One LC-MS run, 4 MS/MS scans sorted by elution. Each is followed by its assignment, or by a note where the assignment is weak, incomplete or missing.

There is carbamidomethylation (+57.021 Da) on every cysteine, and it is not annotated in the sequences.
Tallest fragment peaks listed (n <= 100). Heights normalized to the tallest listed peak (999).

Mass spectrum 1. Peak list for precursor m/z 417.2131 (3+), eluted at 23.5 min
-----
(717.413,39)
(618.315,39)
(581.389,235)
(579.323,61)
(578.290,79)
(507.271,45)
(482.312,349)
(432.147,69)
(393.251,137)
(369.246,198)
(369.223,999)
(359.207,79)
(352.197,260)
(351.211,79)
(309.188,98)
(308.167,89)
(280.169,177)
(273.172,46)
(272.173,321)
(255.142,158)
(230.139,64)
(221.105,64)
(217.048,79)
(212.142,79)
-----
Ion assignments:
272.173,y2
369.223,y3
482.312,y4
255.142,y2-NH3
351.211,y3-H2O
352.197,y3-NH3
Suggested sequence: EGFSFEALPPR (prob. 90%)
Elemental formula: C58H84N14O17; Explained intensity: 56%; Taxon: Mus musculus

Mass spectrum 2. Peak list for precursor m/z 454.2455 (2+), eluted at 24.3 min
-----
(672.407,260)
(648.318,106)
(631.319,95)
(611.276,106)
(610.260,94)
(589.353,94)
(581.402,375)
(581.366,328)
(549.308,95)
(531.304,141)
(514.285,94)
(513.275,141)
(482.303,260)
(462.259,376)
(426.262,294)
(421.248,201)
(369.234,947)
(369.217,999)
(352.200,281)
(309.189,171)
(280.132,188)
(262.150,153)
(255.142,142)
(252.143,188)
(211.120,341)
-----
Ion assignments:
262.150,y2
462.259,y4
549.308,y5
Suggested sequence: ISSASSLSR (prob. 60%)

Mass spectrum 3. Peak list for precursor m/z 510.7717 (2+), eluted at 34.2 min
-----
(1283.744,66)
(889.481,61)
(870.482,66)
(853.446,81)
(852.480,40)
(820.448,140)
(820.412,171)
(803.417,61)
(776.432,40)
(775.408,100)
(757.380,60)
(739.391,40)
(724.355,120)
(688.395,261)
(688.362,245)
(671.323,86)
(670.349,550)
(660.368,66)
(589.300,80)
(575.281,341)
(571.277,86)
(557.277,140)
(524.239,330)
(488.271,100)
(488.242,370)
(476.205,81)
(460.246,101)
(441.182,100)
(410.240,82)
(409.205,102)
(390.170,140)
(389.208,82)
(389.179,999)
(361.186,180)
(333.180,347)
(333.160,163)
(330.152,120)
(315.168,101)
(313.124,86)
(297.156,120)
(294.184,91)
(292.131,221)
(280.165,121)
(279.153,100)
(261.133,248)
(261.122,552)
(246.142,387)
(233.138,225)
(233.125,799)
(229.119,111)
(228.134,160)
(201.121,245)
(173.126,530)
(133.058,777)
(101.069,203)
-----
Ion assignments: none made
Suggested sequence: no peptide assigned

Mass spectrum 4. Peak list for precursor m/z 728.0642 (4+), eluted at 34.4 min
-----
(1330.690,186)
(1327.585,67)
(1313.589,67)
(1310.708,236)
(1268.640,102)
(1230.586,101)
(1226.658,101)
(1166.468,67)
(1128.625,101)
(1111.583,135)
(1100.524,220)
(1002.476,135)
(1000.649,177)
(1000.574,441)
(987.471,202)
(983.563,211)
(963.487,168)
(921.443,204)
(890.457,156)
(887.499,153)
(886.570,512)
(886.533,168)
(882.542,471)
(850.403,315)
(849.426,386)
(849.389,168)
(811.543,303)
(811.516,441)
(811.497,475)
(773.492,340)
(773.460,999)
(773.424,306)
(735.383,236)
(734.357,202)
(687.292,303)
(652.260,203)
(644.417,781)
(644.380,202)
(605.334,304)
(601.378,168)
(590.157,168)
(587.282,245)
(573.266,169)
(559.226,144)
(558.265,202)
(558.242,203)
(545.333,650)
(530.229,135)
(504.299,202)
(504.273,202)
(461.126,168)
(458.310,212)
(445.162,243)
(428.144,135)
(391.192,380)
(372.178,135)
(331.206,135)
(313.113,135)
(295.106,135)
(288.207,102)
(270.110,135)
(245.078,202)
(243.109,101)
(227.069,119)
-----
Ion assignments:
391.192,y3
504.273,y4
605.334,y5
734.357,y6
849.389,y7
1100.524,b10
Suggested sequence: AEAEKAEEELEEDDDDELDETLSER (prob. 90%)
Elemental formula: C116H181N29O58; Explained intensity: 10%; Taxon: Mus musculus

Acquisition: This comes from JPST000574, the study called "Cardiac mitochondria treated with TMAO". The sample originates from Mus musculus. Protein cleavage by trypsin. The measurements were made on TripleTOF 5600.